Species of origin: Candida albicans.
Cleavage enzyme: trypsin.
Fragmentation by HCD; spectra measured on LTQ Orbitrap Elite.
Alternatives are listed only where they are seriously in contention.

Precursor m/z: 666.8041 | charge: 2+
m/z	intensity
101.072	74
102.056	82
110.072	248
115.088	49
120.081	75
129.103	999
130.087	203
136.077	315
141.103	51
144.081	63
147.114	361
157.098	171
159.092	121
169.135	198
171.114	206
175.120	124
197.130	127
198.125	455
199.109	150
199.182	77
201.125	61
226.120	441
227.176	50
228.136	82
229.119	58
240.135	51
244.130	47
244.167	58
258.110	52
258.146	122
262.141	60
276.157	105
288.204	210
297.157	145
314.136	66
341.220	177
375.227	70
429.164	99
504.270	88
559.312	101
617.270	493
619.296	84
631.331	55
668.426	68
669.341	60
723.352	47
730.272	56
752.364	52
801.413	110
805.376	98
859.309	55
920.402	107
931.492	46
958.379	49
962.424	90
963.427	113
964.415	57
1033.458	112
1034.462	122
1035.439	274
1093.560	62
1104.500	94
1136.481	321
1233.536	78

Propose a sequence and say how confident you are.
VPTDDWDEVEK
Chance of being right: 0.99

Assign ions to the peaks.
imm. E = 102.056, y1-H2O = 129.103, y1-NH3 = 130.087, y1 = 147.114, imm. W = 159.092, a2 = 169.135, b2 = 197.130, y2-H2O = 258.146, y2 = 276.157, internal PTD = 314.136, y3 = 375.227, internal PTDD = 429.164, y4 = 504.270, y10++ = 617.270, y5 = 619.296, internal PTDDWD = 730.272, y6 = 805.376, y7 = 920.402, b8 = 958.379, y8 = 1035.439, y9 = 1136.481, y10 = 1233.536